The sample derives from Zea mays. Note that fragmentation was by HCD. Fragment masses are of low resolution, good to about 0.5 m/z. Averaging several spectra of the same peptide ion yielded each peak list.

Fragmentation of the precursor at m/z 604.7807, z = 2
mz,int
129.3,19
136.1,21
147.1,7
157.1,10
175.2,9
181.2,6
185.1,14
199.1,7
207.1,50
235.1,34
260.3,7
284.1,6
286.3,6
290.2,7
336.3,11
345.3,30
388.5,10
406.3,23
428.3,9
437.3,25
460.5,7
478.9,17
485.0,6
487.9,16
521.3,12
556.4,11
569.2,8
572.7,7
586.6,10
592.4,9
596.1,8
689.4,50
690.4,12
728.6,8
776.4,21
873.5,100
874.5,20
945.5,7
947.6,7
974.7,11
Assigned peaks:
y1 175.2
y4 406.3
y5 521.3
y6 592.4
y7 689.4
y7++ 345.3
y8 776.4
y9 873.5
y9++ 437.3
y10 974.7
y10++ 487.9
b2 235.1
b3 336.3
b10 947.6
y1-H2O 157.1
y9-H2O++ 428.3
y10-H2O++ 478.9
a2 207.1
precursor-H2O++ 596.1
y7 iso1 690.4
y9 iso1 874.5
Top candidate: SFTPSPADSGSR
Chance of being right: 99%
Could also be: -
Molecular formula: C50H77N15O20
Calculated monoisotopic mass: 1207.5469 Da
Bonds covered: 9 of 11